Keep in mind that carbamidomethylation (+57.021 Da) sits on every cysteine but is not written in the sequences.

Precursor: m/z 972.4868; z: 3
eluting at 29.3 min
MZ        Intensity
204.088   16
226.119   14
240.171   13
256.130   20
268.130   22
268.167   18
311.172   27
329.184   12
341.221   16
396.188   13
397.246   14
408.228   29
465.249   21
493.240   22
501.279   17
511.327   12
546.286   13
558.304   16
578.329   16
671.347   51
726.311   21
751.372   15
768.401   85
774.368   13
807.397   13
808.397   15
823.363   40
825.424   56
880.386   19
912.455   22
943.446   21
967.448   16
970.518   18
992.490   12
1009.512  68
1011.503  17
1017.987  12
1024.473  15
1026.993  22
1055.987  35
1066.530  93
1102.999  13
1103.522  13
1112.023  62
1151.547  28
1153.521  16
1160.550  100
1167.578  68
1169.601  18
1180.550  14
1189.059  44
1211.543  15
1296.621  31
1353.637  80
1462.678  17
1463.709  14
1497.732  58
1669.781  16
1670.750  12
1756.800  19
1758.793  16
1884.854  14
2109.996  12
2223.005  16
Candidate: GLTGPIGPP[Oxidation]GP[Oxidation]AGASGDKGETGPSGPP[Oxidation]GPTGAR, tentative, 60%
Precursor neutral mass: 2914.439 Da
Annotated peaks: 1160.550 (y26^2), 1066.530 (y12), 768.401 (y8), 1353.637 (y15), 1167.578 (y13), 1009.512 (y11), 1112.023 (y25^2), 825.424 (y9), 671.347 (y7), 1189.059 (y27^2), 1296.621 (y14), 408.228 (b5-18), 1151.547 (y26-18^2), 311.172 (b4-18), 268.130 (GPP[Oxidation] internal), 1026.993 (y23^2), 912.455 (y10), 256.130 (TGP internal), 268.167 (GPI internal), 501.279 (y5), 2223.005 (y25), 558.304 (y6), 578.329 (b7-18), 751.372 (y8-17), 808.397 (y9-17), 1463.709 (y16-18), 1180.550 (y27-17^2), 1102.999 (y25-18^2), 1103.522 (y25-17^2), 329.184 (b4), 2109.996 (y24), 1017.987 (y23-18^2), 992.490 (y11-17)

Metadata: The study covers Rattus norvegicus and Cavia porcellus. Enzyme: trypsin. Run on Q Exactive, fragmented with HCD.